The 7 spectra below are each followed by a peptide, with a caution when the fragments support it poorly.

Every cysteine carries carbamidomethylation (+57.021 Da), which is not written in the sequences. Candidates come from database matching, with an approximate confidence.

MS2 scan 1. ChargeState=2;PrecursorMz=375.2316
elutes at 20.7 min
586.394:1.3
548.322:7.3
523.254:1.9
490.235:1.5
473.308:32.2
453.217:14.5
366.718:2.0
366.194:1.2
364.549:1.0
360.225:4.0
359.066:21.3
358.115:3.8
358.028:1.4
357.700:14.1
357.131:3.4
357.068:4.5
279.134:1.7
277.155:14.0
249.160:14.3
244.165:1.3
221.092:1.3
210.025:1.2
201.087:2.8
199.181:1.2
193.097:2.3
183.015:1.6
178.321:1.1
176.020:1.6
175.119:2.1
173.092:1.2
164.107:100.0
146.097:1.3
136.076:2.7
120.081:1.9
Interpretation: no peptide assigned
Precursor neutral mass: 748.449 Da

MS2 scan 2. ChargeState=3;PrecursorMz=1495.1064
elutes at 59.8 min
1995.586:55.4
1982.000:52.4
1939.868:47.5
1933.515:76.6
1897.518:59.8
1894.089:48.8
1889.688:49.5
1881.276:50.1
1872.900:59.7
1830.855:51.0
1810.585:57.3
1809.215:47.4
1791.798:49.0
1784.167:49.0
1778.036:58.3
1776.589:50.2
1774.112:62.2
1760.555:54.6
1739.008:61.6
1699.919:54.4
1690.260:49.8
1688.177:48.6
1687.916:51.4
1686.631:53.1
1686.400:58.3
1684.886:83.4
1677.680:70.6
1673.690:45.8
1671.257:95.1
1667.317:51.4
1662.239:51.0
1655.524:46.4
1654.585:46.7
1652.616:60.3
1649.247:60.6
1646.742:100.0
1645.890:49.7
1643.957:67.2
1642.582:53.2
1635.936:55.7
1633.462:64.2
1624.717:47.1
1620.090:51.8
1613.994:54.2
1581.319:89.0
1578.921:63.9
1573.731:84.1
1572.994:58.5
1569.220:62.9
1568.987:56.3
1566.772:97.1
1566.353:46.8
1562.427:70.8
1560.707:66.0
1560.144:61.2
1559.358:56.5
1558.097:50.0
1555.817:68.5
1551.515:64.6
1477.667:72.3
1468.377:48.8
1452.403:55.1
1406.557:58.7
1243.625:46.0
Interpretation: unassigned
Precursor neutral mass: 4482.297 Da

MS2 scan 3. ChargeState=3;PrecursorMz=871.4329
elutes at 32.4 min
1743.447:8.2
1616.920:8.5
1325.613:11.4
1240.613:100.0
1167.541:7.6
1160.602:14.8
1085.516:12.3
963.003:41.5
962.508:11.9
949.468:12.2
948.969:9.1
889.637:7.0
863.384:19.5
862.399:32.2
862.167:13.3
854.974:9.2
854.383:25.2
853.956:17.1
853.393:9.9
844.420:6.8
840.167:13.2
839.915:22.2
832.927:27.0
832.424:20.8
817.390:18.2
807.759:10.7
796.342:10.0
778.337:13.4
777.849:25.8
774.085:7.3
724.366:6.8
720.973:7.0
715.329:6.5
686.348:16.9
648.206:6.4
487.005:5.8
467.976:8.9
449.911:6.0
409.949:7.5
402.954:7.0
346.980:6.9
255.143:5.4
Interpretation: no peptide assigned
Precursor neutral mass: 2611.277 Da

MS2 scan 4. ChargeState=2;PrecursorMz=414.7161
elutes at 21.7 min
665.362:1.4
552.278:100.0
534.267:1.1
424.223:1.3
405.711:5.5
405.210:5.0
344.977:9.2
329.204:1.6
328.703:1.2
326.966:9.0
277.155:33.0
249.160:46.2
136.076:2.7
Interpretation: no peptide assigned
Precursor neutral mass: 827.418 Da

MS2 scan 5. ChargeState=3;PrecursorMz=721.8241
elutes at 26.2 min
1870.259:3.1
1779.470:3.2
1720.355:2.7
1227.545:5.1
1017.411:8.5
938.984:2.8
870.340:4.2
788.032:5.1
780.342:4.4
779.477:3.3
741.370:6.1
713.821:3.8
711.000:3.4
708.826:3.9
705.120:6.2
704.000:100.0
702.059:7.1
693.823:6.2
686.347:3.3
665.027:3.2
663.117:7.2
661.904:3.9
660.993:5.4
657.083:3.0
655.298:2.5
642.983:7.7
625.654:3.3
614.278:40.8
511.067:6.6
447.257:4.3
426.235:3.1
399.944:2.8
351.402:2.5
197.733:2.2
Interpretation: not identified
Precursor neutral mass: 2162.450 Da

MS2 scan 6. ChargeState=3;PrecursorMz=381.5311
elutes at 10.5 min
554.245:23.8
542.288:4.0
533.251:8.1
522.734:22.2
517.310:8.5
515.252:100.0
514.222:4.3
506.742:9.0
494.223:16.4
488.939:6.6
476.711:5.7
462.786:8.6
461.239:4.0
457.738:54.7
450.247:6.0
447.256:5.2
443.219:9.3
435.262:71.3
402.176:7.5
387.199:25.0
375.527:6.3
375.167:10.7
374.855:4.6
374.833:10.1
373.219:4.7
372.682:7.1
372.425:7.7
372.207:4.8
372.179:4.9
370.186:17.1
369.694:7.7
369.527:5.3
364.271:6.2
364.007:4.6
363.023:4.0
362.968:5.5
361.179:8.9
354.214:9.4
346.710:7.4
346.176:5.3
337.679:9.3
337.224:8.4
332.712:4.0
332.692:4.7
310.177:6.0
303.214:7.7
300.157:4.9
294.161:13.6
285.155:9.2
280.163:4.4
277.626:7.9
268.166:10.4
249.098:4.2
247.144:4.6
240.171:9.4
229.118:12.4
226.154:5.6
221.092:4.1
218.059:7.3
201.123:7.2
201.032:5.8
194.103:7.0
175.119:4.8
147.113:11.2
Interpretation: no peptide assigned
Precursor neutral mass: 1141.571 Da

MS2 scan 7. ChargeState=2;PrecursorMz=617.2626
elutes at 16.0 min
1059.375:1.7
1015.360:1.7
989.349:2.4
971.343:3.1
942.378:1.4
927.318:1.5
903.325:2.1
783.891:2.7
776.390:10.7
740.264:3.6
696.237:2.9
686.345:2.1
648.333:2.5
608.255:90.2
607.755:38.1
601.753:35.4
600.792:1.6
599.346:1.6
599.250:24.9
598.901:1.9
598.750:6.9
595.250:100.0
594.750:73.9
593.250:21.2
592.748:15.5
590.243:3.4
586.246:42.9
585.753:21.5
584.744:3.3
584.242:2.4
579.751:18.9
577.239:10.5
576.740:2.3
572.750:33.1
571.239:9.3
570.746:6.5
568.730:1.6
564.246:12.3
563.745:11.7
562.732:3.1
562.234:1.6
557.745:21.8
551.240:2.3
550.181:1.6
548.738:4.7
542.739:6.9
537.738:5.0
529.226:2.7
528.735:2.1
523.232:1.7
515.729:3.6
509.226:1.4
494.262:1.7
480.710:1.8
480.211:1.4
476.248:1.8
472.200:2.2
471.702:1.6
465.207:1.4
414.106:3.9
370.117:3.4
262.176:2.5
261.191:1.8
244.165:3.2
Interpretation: no confident match
Precursor neutral mass: 1232.511 Da

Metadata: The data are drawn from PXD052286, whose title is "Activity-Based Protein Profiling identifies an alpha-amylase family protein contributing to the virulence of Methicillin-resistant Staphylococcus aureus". Origin (species): Staphylococcus aureus. Sample conditions: strain: USA300 JE2; material: cells; medium: tryptic soy agar with 100 mM MgCl2; time: 24 h growth; extract: streptavidin enrichment of probe-labelled proteins. The proteins were cleaved with trypsin. Tandem mass spectra were obtained on LTQ Orbitrap by means of CID fragmentation.